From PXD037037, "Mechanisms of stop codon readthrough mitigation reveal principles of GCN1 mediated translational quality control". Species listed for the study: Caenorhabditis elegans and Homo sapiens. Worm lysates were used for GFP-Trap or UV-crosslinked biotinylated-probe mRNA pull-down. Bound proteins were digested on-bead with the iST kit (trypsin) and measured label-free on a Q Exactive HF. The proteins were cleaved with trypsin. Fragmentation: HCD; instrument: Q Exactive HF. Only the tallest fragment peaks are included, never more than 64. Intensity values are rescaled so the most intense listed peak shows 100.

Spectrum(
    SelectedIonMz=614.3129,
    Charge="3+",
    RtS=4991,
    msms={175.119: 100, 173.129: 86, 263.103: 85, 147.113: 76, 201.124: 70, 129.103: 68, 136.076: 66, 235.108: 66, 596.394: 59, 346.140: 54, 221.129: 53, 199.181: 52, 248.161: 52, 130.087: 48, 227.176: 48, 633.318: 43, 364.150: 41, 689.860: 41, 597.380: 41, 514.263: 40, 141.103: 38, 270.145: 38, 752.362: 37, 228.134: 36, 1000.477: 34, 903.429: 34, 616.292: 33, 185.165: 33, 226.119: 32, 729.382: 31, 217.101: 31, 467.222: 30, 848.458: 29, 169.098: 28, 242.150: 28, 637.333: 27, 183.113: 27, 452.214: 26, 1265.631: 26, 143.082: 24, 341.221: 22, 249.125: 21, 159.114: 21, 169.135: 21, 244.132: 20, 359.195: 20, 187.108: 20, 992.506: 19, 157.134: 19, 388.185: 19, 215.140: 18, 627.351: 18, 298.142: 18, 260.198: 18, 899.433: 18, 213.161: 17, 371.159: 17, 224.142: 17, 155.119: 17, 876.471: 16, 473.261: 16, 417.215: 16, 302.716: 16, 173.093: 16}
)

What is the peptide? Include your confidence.
FDTVLSSVNNHLHETK
Assignment confidence: 0.99

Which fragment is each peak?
[(147.113, "y1"), (248.161, "y2"), (514.263, "y4"), (627.351, "y5"), (992.506, "y8"), (1265.631, "y11"), (633.318, "y11^2"), (689.860, "y12^2"), (263.103, "b2"), (364.150, "b3"), (129.103, "y1-H2O"), (130.087, "y1-NH3"), (359.195, "y3-H2O"), (249.125, "y4-NH3^2"), (346.140, "b3-H2O"), (235.108, "a2"), (388.185, "int(SSVN)")]

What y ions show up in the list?
y1, y2, y4, y5, y8, y11 and y12.

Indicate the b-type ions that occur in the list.
b2 and b3.